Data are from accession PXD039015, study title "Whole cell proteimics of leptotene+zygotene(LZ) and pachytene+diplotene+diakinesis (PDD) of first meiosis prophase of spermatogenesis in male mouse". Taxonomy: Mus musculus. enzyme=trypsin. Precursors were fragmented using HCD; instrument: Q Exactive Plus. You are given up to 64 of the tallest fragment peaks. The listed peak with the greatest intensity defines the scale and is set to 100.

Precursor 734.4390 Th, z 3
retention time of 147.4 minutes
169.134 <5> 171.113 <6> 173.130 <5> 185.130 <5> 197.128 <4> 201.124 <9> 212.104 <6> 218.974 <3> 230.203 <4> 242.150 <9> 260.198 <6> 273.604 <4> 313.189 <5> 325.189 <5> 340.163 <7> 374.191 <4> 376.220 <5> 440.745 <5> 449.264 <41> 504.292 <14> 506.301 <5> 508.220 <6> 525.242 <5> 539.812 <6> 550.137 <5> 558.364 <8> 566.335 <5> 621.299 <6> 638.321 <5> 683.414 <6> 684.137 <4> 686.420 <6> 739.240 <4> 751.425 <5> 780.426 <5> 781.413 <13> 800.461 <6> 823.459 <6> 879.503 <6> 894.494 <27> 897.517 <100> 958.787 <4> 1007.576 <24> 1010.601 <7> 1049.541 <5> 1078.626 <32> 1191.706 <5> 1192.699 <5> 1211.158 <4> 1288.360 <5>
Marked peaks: 260.198: y(2) +LK, 558.364: y(5) +NAL, 686.420: y(6) +Q, 800.461: y(7) +N, 897.517: y(8) +P, 449.264: y(8)^2+, 1010.601: y(9) +I, 781.413: b(7), 894.494: b(8) +I, 1007.576: b(9) +L, 1078.626: b(10) +A, 1191.706: b(11) +L, 440.745: y(8)-NH3^2+, 506.301: b(5)-NH3, 185.130: int LA, 212.104: int PN, 242.150: int LQ, 325.189: int IPN, 340.163: int PNQ, 525.242: int PNQNA, 1192.699: b(11) isotope
Proposed peptides: {"APILQEEILALIPNQNALLK": "98%"}
Precursor error: +5.5 ppm
Backbone bonds with an ion: 10 of 19
Protein's organism: Mus musculus
Measured neutral mass: 2200.295 Da